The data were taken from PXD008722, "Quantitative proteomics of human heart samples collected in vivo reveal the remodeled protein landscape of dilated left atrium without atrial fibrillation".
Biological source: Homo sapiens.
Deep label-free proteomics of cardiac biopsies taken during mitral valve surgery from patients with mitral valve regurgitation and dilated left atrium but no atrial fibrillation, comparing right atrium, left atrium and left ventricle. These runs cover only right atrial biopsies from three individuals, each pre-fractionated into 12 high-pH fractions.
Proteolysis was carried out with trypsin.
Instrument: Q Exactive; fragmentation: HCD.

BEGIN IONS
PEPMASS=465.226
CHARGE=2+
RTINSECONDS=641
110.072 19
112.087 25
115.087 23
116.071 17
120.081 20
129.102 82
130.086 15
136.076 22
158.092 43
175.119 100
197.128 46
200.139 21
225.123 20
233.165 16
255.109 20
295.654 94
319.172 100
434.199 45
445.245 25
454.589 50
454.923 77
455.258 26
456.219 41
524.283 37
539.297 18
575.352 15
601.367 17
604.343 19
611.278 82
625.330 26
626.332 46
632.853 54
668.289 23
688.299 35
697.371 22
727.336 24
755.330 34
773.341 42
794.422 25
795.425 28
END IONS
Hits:
#1 (-17.03)-QLDRDGSR, firm
Mods: cyclisation to pyroglutamate on the N-terminus; Calculated mass: 928.4363 Da; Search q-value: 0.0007; Residues whose order the peaks leave open: Q1-L2, G6-S7
Fragment annotation: 112.09 immonium R-NH3; 158.09 y1-NH3; 175.12 y1; 197.13 a2; 225.12 b2; 295.65 y5++; 319.17 y3; 434.20 y4; 456.22 p-H2O++; 611.28 b5; 688.30 y6-NH3; 727.34 a7; 755.33 b7